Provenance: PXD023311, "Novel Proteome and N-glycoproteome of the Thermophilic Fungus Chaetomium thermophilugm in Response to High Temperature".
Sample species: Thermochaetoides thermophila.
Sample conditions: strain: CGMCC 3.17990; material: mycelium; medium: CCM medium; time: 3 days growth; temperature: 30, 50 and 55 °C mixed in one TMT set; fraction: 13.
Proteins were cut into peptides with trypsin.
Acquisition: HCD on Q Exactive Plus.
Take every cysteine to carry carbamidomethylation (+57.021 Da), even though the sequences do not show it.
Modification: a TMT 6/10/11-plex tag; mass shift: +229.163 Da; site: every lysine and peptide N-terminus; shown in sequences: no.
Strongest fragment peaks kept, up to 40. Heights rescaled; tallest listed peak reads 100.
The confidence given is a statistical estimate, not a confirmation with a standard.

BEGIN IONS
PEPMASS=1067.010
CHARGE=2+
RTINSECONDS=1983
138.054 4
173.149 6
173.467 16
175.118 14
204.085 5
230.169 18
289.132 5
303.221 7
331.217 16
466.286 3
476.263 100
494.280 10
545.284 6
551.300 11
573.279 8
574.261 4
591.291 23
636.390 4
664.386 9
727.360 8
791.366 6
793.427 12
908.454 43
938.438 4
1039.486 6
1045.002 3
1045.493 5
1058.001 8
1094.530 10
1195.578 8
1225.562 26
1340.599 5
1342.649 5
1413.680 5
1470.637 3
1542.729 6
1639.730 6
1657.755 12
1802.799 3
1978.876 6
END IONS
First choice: TYGLEDWTFAEN[+0.9840]GLMR
Chance of being right: 0.99
Molecular formula: C93[13C]4H142N21[15N]O30S
Calculated mass: 2132.0087 Da
Source protein: DUF1348-domain-containing protein (CTHT_0014350, G0S1P6)
Location: 104-119
Taxon: Chaetomium thermophilum
Precursor neutral mass: 2132.005 Da
Order not shown by the fragments: G13-M15
Peak annotations: y1 at 175.118, tag ion at 230.169, y2-NH3 at 289.132, a1 at 303.221, b1 at 331.217, a2 at 466.286, y4 at 476.263, b2 at 494.280, b3 at 551.300, y5-NH3 at 574.261, y5 at 591.291, a4 at 636.390, b4 at 664.386, y7 at 791.366, b5 at 793.427, b6 at 908.454, y8 at 938.438, y9 at 1039.486, prec-H2O++ at 1058.001, b7 at 1094.530, b8 at 1195.578, y10 at 1225.562, y11 at 1340.599, b9 at 1342.649, b10 at 1413.680, b11 at 1542.729, y14 at 1639.730, b12 at 1657.755, y15 at 1802.799